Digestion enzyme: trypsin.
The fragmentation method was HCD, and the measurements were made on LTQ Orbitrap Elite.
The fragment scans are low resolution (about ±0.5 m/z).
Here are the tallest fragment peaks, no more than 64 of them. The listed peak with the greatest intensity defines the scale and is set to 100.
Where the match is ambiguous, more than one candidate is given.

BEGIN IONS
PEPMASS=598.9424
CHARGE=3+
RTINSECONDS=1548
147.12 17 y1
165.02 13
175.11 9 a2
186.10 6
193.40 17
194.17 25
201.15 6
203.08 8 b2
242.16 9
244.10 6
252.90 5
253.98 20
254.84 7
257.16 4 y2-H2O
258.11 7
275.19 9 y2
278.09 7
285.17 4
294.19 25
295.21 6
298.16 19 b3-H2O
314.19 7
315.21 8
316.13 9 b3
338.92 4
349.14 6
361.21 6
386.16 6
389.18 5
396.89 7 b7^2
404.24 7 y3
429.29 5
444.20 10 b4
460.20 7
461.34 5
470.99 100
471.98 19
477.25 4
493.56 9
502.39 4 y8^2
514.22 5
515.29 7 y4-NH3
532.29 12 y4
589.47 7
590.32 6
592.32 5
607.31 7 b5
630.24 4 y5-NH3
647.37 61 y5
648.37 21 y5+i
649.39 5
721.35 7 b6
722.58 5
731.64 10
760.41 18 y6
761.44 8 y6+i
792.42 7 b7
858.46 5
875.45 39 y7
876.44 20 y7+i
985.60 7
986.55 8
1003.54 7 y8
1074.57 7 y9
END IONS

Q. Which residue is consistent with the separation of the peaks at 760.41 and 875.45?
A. The peaks are 115.04 apart, matching aspartate (D) with residue mass 115.03.

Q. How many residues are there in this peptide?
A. Its length is 15 residues.

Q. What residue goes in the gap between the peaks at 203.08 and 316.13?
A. Measured gap 113.05 versus residue mass 113.08: a match to leucine or isoleucine (L/I).

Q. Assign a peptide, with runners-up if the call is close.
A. DSIQYNAQDLDQEQK
ID confidence: near certain

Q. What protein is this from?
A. Carboxypeptidase regulatory-like domain-containing protein (Ccel_0637, B8I794, Ruminiclostridium cellulolyticum), residues 26 to 40.

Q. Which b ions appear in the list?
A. b2, b3, b4, b5, b6 and b7.

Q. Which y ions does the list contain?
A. y1, y2, y3, y4, y5, y6, y7, y8 and y9.